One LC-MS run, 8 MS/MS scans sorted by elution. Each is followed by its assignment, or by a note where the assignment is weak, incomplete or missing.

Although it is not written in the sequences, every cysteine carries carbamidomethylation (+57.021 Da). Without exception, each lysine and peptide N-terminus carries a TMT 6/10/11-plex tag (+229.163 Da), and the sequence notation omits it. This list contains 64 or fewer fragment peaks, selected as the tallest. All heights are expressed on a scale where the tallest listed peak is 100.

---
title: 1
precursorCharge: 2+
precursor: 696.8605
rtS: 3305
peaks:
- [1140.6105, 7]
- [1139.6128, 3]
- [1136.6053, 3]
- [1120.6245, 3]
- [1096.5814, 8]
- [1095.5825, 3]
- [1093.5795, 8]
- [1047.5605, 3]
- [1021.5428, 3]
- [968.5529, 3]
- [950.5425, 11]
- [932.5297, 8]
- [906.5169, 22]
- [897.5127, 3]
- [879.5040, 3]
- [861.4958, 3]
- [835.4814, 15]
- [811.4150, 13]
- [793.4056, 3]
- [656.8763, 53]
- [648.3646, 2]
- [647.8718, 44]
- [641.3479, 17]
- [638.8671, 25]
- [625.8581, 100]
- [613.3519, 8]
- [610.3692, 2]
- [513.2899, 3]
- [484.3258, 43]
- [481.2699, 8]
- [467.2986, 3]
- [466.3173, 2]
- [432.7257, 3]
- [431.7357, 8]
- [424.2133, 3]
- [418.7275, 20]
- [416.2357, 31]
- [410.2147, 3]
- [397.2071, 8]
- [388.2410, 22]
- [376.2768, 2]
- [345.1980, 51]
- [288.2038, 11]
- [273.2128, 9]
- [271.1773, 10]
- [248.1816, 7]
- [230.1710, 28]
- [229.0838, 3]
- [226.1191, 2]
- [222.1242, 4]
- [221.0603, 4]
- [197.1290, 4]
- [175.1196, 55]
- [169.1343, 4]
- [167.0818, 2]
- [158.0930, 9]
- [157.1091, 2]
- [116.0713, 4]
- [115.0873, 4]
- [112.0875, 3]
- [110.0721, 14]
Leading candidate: DAPQTS[+79.9663]PVLR
Est. probability: 0.90
Alternatives: DAPQT[+79.9663]SPVLR (confidence 0.05)
Positional isomers that this scan does not fully resolve.
Modified residues: phosphorylation on S6 | Molecular formula: C54[13C]4H99N15[15N]O21P | Explained intensity: 50% | Measured neutral mass: 1391.706 Da
Marked peaks (top candidate):
175.1196: y1
345.1980: b1
647.8718: precursor-98^2
484.3258: y4
416.2357: b2
230.1710: intact tag
388.2410: a2
641.3479: b4
811.4150: b6-98
950.5425: y9-98
288.2038: y2
271.1773: y2-17
158.0930: y1-17
613.3519: a4
169.1343: int PV-28
197.1290: int PV
467.2986: y4-17
879.5040: y8-98
513.2899: b3
112.0875: imm R-17
1120.6245: b9-98
466.3173: y4-18
157.1091: y1-18
226.1191: int PQ

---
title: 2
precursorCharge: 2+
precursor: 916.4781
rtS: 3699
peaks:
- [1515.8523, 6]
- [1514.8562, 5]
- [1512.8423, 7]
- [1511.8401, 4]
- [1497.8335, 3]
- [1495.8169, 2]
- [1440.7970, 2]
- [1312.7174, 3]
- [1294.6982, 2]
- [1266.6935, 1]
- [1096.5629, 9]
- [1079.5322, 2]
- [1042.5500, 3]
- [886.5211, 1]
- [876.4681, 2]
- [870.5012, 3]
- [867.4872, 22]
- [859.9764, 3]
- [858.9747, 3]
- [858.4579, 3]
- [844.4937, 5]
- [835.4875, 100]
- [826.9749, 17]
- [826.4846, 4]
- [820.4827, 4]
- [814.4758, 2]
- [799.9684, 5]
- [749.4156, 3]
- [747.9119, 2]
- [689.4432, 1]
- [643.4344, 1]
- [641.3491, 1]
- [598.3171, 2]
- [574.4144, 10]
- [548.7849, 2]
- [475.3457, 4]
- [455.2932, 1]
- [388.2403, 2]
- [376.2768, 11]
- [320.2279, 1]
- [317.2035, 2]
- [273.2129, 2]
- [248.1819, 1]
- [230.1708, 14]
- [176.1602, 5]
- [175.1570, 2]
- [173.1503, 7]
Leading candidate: SRES[+79.9663]LNM[+15.9949]DVVK
Est. probability: 0.90
Alternatives: S[+79.9663]RESLNM[+15.9949]DVVK (confidence 0.05)
Positional isomers that this scan does not fully resolve.
Modified residues: phosphorylation on S4 and oxidation on M7 | Molecular formula: C68[13C]8H133N18[15N]2O27PS | Explained intensity: 23% | Measured neutral mass: 1830.942 Da
Marked peaks (top candidate):
867.4872: precursor-98^2
230.1708: intact tag
376.2768: y1
574.4144: y3
475.3457: y2
317.2035: b1
689.4432: y4
886.5211: y6-64
455.2932: b2-18

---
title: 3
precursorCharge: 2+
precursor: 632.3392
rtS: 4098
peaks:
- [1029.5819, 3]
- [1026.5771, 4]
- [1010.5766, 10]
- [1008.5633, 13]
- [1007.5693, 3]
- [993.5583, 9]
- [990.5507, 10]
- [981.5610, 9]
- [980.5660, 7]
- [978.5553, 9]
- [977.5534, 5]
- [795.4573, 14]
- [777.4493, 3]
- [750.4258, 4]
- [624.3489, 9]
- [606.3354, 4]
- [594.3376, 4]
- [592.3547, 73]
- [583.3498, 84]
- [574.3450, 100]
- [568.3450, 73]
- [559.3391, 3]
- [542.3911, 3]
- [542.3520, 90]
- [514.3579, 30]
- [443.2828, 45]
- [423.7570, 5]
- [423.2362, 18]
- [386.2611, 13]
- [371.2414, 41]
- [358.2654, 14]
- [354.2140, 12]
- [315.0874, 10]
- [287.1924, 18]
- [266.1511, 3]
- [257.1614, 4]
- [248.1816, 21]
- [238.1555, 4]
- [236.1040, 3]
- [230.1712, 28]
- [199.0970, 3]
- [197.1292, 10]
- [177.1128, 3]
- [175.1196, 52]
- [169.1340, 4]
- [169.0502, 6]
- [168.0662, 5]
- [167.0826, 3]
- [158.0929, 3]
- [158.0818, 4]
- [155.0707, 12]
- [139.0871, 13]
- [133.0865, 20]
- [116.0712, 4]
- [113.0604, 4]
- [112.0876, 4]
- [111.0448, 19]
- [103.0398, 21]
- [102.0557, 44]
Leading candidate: GVGVPSS[+79.9663]PVR
Est. probability: 0.85
Alternatives: GVGVPS[+79.9663]SPVR (confidence 0.15)
Positional isomers that this scan does not fully resolve.
Modified residues: phosphorylation on S7 | Molecular formula: C49[13C]4H92N14[15N]O18P | Explained intensity: 44% | Measured neutral mass: 1262.664 Da
Marked peaks (top candidate):
542.3520: b4
583.3498: precursor-98^2
175.1196: y1
443.2828: b3
371.2414: y3
514.3579: a4
230.1712: intact tag
287.1924: b1
358.2654: a2
795.4573: b7-98
386.2611: b2
354.2140: y3-17
624.3489: y6-98
257.1614: y2-17
112.0876: imm R-17
158.0929: y1-17

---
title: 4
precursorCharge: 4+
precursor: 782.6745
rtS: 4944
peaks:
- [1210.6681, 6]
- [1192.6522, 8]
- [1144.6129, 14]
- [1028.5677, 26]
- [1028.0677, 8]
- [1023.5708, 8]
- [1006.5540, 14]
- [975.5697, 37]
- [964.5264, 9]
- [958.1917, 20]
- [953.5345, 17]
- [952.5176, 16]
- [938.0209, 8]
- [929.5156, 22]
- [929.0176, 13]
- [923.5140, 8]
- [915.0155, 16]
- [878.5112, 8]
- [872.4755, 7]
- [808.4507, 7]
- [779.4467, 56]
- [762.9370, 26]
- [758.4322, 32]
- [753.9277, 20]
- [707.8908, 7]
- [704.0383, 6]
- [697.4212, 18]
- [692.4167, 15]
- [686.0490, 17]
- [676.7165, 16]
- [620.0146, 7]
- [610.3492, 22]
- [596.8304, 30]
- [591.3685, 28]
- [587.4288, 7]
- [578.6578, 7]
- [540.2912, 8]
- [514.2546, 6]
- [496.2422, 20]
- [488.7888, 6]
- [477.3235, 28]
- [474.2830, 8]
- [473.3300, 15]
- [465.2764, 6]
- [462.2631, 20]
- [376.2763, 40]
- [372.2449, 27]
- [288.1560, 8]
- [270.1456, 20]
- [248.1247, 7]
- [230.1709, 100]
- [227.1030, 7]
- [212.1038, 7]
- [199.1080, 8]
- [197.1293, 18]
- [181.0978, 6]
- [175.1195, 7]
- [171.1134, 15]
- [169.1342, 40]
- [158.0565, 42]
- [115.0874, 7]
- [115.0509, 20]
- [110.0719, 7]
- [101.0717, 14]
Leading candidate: KSS[+79.9663]ADSTSARPSQIPTPVSTNTK
Est. probability: 0.65
Alternatives: KS[+79.9663]SADSTSARPSQIPTPVSTNTK (confidence 0.25)
Positional isomers that this scan does not fully resolve.
Measured neutral mass: 3126.669 Da
Marked peaks (top candidate):
230.1709: intact tag
779.4467: y5
376.2763: y1
975.5697: y7
591.3685: y3
477.3235: y2
372.2449: b3-98^2
929.5156: b14-98^2 13C
270.1456: int VST-18
692.4167: y4
101.0717: imm Q
929.0176: b14-98^2
288.1560: int VST
1028.0677: b16-98^2
878.5112: y6
808.4507: b12-98^2
587.4288: b1
872.4755: b13-98^2
465.2764: b5-98^2

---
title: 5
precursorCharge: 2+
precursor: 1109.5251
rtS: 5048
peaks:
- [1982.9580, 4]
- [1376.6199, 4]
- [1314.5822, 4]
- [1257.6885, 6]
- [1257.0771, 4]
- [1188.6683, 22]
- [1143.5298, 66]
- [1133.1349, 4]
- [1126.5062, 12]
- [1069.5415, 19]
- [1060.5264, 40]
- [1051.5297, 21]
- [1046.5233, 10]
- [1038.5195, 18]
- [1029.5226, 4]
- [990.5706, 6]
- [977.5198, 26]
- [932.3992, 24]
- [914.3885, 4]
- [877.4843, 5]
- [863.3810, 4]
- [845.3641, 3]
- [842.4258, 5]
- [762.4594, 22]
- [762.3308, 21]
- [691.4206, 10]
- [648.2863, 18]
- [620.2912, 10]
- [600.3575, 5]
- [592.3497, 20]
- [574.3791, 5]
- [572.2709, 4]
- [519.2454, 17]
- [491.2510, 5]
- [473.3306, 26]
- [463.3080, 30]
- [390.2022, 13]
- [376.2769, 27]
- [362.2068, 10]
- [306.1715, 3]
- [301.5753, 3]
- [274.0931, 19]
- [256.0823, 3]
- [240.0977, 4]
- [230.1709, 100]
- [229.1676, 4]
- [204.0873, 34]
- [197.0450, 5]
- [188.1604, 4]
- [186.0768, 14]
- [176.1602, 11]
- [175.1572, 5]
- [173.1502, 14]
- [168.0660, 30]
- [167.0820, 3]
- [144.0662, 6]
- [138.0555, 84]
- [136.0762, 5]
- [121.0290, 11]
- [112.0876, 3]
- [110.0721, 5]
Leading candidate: CEENTS[+79.9663]PTLDAVESK
Est. probability: 0.99
Alternatives: -
Modified residues: phosphorylation on S6 | Molecular formula: C83[13C]8H151N20[15N]2O37PS | Explained intensity: 45% | Measured neutral mass: 2217.036 Da
Marked peaks:
230.1709: intact tag
1060.5264: precursor-98^2
463.3080: y2
376.2769: y1
932.3992: b6-98
762.4594: y5
1188.6683: y9
762.3308: b4
592.3497: y3
648.2863: b3
519.2454: b2
390.2022: b1
620.2912: a3
362.2068: a1
691.4206: y4
990.5706: y7
1257.6885: y10-98
877.4843: y6
491.2510: a2
863.3810: b5
845.3641: b5-18

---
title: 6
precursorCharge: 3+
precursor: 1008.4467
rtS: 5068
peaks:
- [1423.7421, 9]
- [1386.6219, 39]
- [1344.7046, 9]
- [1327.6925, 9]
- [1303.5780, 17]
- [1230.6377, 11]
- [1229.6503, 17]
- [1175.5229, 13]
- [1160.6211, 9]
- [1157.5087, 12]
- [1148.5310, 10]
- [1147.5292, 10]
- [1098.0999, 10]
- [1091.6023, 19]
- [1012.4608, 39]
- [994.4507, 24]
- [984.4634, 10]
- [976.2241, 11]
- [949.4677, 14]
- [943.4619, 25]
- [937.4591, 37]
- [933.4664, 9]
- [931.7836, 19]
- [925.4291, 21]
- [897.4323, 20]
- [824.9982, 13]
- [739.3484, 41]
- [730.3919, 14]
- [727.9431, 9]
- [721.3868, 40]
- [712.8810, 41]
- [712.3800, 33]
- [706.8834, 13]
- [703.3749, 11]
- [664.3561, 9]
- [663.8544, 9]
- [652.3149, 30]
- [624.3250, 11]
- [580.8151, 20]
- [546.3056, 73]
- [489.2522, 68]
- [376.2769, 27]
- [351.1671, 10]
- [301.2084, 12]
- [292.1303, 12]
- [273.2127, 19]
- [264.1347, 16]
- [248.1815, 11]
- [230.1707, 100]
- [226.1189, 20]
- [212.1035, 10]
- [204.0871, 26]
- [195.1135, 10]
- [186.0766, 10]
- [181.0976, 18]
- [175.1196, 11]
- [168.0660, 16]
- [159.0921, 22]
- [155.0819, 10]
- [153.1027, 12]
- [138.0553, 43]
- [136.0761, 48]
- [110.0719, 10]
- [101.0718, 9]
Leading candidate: GSDYSWSYQT[+79.9663]PPSS[+79.9663]PSSSNSRK
Est. probability: 0.98
Alternatives: -
Modified residues: phosphorylation on T10 and phosphorylation on S14 | Molecular formula: C118[13C]8H191N31[15N]2O49P2 | Explained intensity: 58% | Measured neutral mass: 3022.318 Da
Marked peaks:
230.1707: intact tag
546.3056: y8^2
489.2522: b3
136.0761: imm Y
739.3484: b5
721.3868: y12-98^2
1012.4608: b7
1386.6219: b10-98
652.3149: b4
376.2769: y1
994.4507: b7-18
159.0921: imm W
925.4291: b6
580.8151: y9-98^2
897.4323: a6
1091.6023: y8
1303.5780: b9
264.1347: int YQ-28
1175.5229: b8
292.1303: int YQ
1157.5087: b8-18
624.3250: a4
195.1135: int PP
984.4634: a7
1148.5310: a8 13C
1147.5292: a8
101.0718: imm Q
1344.7046: y11-98
1160.6211: y9-98

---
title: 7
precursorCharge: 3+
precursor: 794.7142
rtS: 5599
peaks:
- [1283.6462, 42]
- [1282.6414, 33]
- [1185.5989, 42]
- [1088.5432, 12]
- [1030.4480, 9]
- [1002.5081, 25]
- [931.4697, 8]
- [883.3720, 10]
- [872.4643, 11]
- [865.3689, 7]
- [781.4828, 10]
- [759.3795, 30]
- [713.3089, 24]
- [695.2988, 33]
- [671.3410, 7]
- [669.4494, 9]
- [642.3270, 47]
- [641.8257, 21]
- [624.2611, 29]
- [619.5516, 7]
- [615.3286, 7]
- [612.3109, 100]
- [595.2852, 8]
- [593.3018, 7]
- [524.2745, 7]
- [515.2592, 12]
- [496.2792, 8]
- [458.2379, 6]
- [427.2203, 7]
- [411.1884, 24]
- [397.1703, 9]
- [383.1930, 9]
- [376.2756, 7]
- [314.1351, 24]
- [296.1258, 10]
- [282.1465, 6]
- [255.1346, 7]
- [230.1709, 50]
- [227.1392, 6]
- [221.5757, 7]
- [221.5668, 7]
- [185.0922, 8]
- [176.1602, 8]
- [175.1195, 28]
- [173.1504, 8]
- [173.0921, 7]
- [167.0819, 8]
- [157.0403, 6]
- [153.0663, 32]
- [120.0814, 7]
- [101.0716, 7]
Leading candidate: S[+79.9663]TGSASTAGAPPSELFPGPGER
Est. probability: 0.85
Alternatives: ST[+79.9663]GSASTAGAPPSELFPGPGER (confidence 0.15)
Positional isomers that this scan does not fully resolve.
Modified residues: phosphorylation on S1 | Molecular formula: C96[13C]4H158N26[15N]O38P | Explained intensity: 77% | Measured neutral mass: 2381.121 Da
Marked peaks (top candidate):
612.3109: y6
230.1709: intact tag
1283.6462: b13-98
1185.5989: y11
695.2988: b5-18
1282.6414: y12
759.3795: y7
624.2611: b4-18
175.1195: y1
1002.5081: b10-98
314.1351: int PSE
411.1884: int PPSE
713.3089: b5
641.8257: y12^2
1088.5432: y10
515.2592: y5
872.4643: y8
296.1258: int PSE-18
883.3720: b7-18
397.1703: b1
595.2852: y6-17
185.0922: int PS
167.0819: int PS-18
931.4697: b9-98
671.3410: int PPSELF
615.3286: b5-98
427.2203: int PSEL
524.2745: int PPSEL
173.0921: int TA
593.3018: y11^2
120.0814: imm F
458.2379: y4
282.1465: int PPS

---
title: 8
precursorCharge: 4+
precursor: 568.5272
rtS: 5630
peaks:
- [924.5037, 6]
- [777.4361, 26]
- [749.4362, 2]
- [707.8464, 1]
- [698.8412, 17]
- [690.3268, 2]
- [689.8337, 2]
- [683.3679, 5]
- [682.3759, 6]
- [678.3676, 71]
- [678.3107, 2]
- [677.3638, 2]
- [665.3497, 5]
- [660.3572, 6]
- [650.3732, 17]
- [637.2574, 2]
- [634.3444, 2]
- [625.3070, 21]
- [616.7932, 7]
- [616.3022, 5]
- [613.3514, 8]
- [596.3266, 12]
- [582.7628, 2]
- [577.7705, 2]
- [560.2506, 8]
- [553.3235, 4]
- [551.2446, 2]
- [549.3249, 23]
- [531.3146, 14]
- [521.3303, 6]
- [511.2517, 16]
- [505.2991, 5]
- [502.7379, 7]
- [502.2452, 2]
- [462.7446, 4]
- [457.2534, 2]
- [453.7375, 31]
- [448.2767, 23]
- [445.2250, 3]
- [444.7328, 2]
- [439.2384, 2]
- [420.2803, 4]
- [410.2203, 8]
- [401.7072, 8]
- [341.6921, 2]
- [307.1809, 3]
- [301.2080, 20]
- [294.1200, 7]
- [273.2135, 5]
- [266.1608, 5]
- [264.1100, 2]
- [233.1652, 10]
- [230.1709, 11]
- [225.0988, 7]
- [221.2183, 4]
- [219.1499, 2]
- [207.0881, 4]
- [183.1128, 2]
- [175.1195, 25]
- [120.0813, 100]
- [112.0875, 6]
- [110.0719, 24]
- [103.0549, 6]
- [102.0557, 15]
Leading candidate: AFTEVFLDDSHS[+79.9663]PANRR
Est. probability: 0.99
Alternatives: -
Modified residues: phosphorylation on S12 | Molecular formula: C93[13C]4H149N27[15N]O33P | Explained intensity: 81% | Measured neutral mass: 2270.080 Da
Marked peaks:
120.0813: imm F
678.3676: b4
453.7375: y8-98^2
777.4361: b5
175.1195: y1
110.0719: imm H
549.3249: b3
448.2767: b2
625.3070: y11-98^2
301.2080: b1
698.8412: y12-98^2
650.3732: a4
511.2517: y9-98^2
102.0557: imm E
531.3146: b3-18
596.3266: y5-17
230.1709: intact tag
613.3514: y5
410.2203: y7-98^2
225.0988: int SH
112.0875: imm R-17
660.3572: b4-18
924.5037: b6
682.3759: y6-98
521.3303: a3
273.2135: a1
420.2803: a2
207.0881: int SH-18
307.1809: y5^2
749.4362: a5
341.6921: y6-98^2

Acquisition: Organism: Mus musculus. Sample conditions: method: TMT labelled, phosphopeptide enrichment, LC-MS/MS. Digestion: trypsin. Frag. method: HCD.